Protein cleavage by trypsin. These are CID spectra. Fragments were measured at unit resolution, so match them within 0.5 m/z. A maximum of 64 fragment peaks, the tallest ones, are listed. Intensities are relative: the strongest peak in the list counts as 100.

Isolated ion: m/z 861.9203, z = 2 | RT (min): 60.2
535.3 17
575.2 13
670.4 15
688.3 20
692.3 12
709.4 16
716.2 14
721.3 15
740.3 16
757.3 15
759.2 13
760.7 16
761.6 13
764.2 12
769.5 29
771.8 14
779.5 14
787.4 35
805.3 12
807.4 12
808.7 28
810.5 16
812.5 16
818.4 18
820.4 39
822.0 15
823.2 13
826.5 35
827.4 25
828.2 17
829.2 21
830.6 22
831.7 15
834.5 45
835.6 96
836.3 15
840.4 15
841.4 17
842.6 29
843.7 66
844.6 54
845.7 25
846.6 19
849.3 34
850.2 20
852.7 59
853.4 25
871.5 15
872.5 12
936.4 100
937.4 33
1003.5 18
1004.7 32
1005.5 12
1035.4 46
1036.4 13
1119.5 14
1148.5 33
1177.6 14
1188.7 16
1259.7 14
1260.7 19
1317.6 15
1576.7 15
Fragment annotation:
* 535.3 = y4
* 721.3 = y6 +DA
* 849.3 = y7 +Q
* 936.4 = y8 +S
* 1035.4 = y9 +V
* 1148.5 = y10 +L
* 575.2 = b6
* 688.3 = b7 +L
* 787.4 = b8 +V
* 1188.7 = b12
* 1317.6 = b13 +E
* 1576.7 = b15 +QM
* 670.4 = b7-H2O
* 852.7 = p-H2O^2
* 850.2 = y7 13C
* 937.4 = y8 13C
* 1036.4 = y9 13C
Proposed peptides:
#1 LGADAFLVSQDAEQMK (99%)
Molecular formula: C74H119N19O26S
Theoretical neutral mass: 1721.8294 Da
Precursor mass error: -2.0 ppm
Measured neutral mass: 1721.826 Da
Order taken from the database: L1-F6, D11-A12, Q14-M15